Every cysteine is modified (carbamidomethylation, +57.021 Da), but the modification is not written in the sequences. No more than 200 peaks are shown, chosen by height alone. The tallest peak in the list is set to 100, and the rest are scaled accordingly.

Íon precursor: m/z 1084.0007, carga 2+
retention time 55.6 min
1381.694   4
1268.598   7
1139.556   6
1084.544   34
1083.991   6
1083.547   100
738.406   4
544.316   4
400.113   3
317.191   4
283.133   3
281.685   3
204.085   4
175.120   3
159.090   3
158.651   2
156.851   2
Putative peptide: [-17.0265]-QSLSSADNLESDAQGHQVAAR
Estimated probability: 90%
Molecular formula: C87H139N29O36; Calculated mass: 2165.9938 Da; Taxon: Homo sapiens
Peak annotations: 175.12 (y1), 317.19 (y3), 544.32 (y5), 738.41 (y7), 1139.56 (y11), 1268.60 (y12), 1381.69 (y13)

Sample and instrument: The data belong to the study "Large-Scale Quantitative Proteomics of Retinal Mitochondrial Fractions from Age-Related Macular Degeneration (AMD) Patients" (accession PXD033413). Sample species: Homo sapiens. Sample conditions: material: retinal pigment epithelium, organelle-enriched fraction; clinical group: no AMD (Minnesota Grading System stage 1). The digestion used trypsin. Acquired on Orbitrap Fusion Lumos.